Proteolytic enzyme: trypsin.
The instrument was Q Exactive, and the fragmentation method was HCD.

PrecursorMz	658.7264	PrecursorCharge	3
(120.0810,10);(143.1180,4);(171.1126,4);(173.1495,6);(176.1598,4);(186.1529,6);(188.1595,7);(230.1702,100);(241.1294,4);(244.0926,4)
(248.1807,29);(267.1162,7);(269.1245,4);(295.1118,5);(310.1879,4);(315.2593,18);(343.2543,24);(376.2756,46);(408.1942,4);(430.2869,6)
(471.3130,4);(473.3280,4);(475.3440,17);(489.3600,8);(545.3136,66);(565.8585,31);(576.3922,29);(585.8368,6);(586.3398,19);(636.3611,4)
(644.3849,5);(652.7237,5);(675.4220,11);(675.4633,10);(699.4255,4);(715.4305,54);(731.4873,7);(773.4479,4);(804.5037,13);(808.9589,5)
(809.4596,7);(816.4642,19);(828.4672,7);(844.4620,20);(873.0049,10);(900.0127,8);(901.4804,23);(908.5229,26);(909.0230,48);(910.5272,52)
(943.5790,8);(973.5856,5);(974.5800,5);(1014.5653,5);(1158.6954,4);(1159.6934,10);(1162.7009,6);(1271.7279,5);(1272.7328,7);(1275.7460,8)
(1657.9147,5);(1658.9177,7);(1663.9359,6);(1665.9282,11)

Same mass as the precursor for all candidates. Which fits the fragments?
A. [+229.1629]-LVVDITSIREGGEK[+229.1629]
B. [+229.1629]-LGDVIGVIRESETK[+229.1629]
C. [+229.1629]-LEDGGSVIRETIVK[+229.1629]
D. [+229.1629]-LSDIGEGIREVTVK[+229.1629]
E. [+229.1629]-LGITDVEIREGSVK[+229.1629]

D

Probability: 0.99
Annotated peaks:
internal IG-CO	143.1180
internal IG	171.1126
tag ion	230.1702
internal GEG	244.0926
a1	315.2593
b1	343.2543
y1	376.2756
b2	430.2869
y2	475.3440
b3	545.3136
y8^2	565.8585
y3	576.3922
b9^2	585.8368
p-H2O^3	652.7237
y4	675.4633
y5	804.5037
y13^2	816.4642
b6	844.4620
b7	901.4804
y6-NH3	943.5790
b8	1014.5653